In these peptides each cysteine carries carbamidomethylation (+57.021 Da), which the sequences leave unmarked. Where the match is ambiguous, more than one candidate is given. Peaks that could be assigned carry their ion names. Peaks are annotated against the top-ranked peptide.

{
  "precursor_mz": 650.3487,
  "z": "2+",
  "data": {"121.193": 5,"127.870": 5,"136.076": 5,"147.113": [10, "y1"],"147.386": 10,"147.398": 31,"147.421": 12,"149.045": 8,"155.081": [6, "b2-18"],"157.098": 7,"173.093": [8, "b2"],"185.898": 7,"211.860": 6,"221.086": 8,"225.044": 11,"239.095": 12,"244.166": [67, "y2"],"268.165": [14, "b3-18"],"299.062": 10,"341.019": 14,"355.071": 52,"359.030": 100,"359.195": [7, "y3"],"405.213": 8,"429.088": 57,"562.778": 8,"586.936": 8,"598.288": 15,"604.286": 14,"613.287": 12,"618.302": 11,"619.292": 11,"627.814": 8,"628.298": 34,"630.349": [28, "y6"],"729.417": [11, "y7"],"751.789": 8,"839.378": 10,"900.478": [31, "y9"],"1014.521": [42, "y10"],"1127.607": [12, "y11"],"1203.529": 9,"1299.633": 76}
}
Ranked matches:
1) ATLNGNVSLADPK | 99%
PTMs: none
Elemental formula: C55H94N16O20
Monoisotopic mass: 1298.6830 Da
Precursor mass error: -0.1 ppm
Intensity explained: 29%
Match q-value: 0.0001
Protein match: Xaa-Pro aminopeptidase 3 (LOC113494580, A0A7E5VKQ5)
Species: Trichoplusia ni
Residues the ladder does not order: A1-T2, G5-N6, S8-A10

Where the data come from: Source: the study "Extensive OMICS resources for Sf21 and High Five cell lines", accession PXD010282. Organisms in this study: Spodoptera frugiperda and Trichoplusia ni. The sample: strain: High Five; material: cells; extract: tryptic peptides, high pH reversed-phase prefractionated; method: MaxQuant Andromeda peak list, HCD FTMS. Proteolysis: trypsin. Fragment peaks have been charge-reduced to 1+ wherever their charge could be determined.